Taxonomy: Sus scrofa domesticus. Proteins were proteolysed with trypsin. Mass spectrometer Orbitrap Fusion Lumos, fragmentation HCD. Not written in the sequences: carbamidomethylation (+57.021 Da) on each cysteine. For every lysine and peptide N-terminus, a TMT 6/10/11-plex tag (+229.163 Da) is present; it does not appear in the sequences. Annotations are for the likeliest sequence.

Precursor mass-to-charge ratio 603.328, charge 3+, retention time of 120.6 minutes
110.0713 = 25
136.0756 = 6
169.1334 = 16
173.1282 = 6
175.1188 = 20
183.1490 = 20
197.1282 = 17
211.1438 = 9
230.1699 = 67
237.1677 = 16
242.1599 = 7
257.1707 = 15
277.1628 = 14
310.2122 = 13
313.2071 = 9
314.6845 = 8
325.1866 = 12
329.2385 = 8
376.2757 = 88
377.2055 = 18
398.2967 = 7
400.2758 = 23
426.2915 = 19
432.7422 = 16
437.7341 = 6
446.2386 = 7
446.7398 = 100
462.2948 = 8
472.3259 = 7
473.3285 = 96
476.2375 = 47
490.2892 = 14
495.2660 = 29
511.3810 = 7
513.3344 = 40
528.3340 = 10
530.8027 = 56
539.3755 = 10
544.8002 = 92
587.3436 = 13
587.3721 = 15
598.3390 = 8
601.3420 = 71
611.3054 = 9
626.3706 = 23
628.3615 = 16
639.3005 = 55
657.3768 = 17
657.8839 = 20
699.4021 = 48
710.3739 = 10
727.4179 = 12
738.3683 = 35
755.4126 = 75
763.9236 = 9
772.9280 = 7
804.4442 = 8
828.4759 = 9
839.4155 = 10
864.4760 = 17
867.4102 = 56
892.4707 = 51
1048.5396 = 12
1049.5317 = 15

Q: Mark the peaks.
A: y1 +K at 376.2757, y2 +H at 513.3344, y2 2+ at 257.1707, y3 +D at 628.3615, y3 2+ at 314.6845, y5 +SI at 828.4759, b2 +MD at 476.2375, b3 +Y at 639.3005, b4 +V at 738.3683, b5 +E at 867.4102, a3 at 611.3054, a4 at 710.3739, a5 at 839.4155, H immonium at 110.0713, Y immonium at 136.0756, whole tag at 230.1699

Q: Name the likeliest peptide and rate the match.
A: MDYVEISIDHK
Chance of being right: 99%
Another precursor seems to contribute: VAPEEHPVLLTEAPLNPK/4 at m/z 603.85, with b2 at 400.2758, y2 at 473.3285, y3 at 587.3721, b4 at 626.3706, b5 at 755.4126, b6 at 892.4707